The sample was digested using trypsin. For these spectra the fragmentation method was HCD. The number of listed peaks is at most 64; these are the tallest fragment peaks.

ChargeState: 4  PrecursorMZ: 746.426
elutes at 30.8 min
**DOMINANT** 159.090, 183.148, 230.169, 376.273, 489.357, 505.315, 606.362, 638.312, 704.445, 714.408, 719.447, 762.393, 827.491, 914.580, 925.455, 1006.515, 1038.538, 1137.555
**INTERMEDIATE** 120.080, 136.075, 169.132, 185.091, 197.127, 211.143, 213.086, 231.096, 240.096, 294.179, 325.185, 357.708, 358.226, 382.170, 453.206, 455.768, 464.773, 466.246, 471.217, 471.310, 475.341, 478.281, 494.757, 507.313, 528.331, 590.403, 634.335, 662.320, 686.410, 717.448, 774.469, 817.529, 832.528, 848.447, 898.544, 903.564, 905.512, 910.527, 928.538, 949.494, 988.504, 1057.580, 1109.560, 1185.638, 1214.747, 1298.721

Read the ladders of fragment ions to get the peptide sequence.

The 4+ precursor at m/z 746.426 corresponds to a neutral mass of 2981.675 Da.

Reading the y ions from the C-terminus, with water plus a proton (19.018) as the start:
y1 376.273: +357.255 = K(+229.16)
y2 505.315: +129.042 = E
y3 606.362: +101.047 = T
y4 719.447: +113.085 = L/I
y5 832.528: +113.081 = L/I
y6 903.564: +71.036 = A
y? 1214.747: +311.183 = residues left unassigned
From the end of the y ladder to the whole peptide (MH+): 1767.94 = residues left unassigned

b fragments, read from the N-terminus, starting with one proton (1.007):
b1 358.226: +357.219 = Q with the terminal +229.16
b2 471.310: +113.084 = L/I
b3 528.331: +57.021 = G
b4 714.408: +186.077 = W
b5 827.491: +113.083 = L/I
b6 928.538: +101.047 = T
b7 1057.580: +129.042 = E
b8 1185.638: +128.058 = Q
b9 1298.721: +113.083 = L/I

The complement of y 1214.747 lies 470.22 from b 1298.721: residues left unassigned

Partial sequence: [TMT6plex]-QLGWLTEQL[470.22][311.183]ALLTEK[TMT6plex]. L = Leu or Ile.

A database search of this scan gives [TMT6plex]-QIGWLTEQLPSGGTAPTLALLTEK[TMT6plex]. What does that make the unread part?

470.22: PSGGTA, 470.213 by calculation
311.183: PTL, 311.185 by calculation
Peptide mass: 2981.684 Da (calculated).

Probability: 0.99
Marked peaks: imm W at 159.09, whole tag at 230.17, b1 at 358.23, y1 at 376.27, internal-PSGGTA at 471.22, b2 at 471.31, y2 at 505.32, b3 at 528.33, y3 at 606.36, a4 at 686.41, b4 at 714.41, y4 at 719.45, b5 at 827.49, y5 at 832.53, y6 at 903.56, b6-H2O at 910.53, b6 at 928.54, b7 at 1057.58, b8 at 1185.64, y9 at 1214.75, b9 at 1298.72
Likely co-fragmented peptide: [TMT6plex]-FTC[Carbamidomethyl]PLTGMWPINTLK[TMT6plex], 3+, precursor 746.41. Ions: b2 at 478.28, y2 at 489.36, y3 at 590.40, b3 at 638.31, y4 at 704.45, y5 at 817.53, b5 at 848.45, y6 at 914.58, b6 at 949.49, b7 at 1006.52, b8 at 1137.56